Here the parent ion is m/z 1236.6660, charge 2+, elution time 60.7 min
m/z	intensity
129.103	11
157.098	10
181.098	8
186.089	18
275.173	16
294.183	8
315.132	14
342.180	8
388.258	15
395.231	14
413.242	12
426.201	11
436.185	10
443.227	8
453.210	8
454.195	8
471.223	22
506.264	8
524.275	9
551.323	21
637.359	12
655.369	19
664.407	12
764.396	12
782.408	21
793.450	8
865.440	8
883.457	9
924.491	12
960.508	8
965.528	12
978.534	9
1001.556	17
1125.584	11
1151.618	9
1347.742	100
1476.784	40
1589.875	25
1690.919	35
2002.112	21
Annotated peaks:
- 1347.74: y12
- 1476.78: y13
- 1690.92: y15
- 1589.88: y14
- 471.22: b5
- 551.32: y5
- 2002.11: y18
- 782.41: b8
- 655.37: internal-PTLTLE
- 186.09: internal-GQ
- 1001.56: y18^2
- 275.17: y3
- 388.26: y4
- 315.13: internal-GQE
- 664.41: y6
- 924.49: y8
- 764.40: b8-H2O
- 413.24: internal-PTLT
- 1125.58: b11
- 129.10: a2
- 157.10: b2
- 1151.62: y10
- 883.46: b9
- 978.53: b10-H2O
- 793.45: y7
- 865.44: b9-H2O
- 342.18: b4
- 454.20: b5-NH3
- 453.21: b5-H2O
- 443.23: a5
Candidate: GVGQEPTLTLEPVNIMELYLGAK
Posterior probability: 0.99
PTMs: none
Share of listed intensity explained: 84%
Neutral mass: 2471.317 Da

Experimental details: organism=Homo sapiens. Fragment ions were generated by HCD.